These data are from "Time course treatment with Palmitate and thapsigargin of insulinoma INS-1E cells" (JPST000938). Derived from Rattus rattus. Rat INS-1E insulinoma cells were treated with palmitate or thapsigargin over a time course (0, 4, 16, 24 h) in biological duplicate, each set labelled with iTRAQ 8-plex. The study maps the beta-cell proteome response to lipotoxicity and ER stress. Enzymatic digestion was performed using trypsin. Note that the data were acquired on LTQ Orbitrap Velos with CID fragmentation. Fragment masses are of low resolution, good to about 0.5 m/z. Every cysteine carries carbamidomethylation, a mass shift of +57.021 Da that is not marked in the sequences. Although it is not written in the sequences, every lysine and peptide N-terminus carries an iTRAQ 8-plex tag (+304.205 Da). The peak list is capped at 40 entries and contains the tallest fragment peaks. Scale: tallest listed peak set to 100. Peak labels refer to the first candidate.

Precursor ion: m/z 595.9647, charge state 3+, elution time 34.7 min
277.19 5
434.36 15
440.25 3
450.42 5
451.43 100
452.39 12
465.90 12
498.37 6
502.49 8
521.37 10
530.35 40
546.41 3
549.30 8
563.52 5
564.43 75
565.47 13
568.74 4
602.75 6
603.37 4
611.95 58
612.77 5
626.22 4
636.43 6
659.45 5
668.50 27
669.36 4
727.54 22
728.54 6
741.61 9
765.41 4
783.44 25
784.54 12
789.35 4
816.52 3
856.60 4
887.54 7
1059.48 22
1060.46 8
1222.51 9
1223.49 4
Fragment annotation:
* 451.43 = y1 +K
* 564.43 = y2 +L
* 727.54 = y3 +Y
* 856.60 = y4 +E
* 502.49 = y5^2+ +M[Oxidation]
* 434.36 = b1 +E
* 549.30 = b2 +D
* 636.43 = b3 +S
* 783.44 = b4 +M[Oxidation]
* 465.90 = b5^2+ +M[Oxidation]
* 1059.48 = b6 +E
* 530.35 = b6^2+
* 1222.51 = b7 +Y
* 611.95 = b7^2+
* 668.50 = b8^2+ +L
* 546.41 = y2-H2O
* 765.41 = b4-H2O
* 602.75 = b7-H2O^2+
* 659.45 = b8-H2O^2+
* 521.37 = a2 or b6-H2O^2+
* 452.39 = y1 iso1
* 565.47 = y2 iso1
* 728.54 = y3 iso1
* 784.54 = b4 iso1
* 1060.46 = b6 iso1
* 1223.49 = b7 iso1
Candidate peptides:
#1 EDSM[Oxidation]M[Oxidation]EYLK 0.99
Precursor mass error: -3.5 ppm | Explained intensity: 88% | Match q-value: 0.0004 | Protein match: Radixin (Rdx, Q5PQK5) | Neutral mass: 1784.872 Da | Order not shown by the fragments: none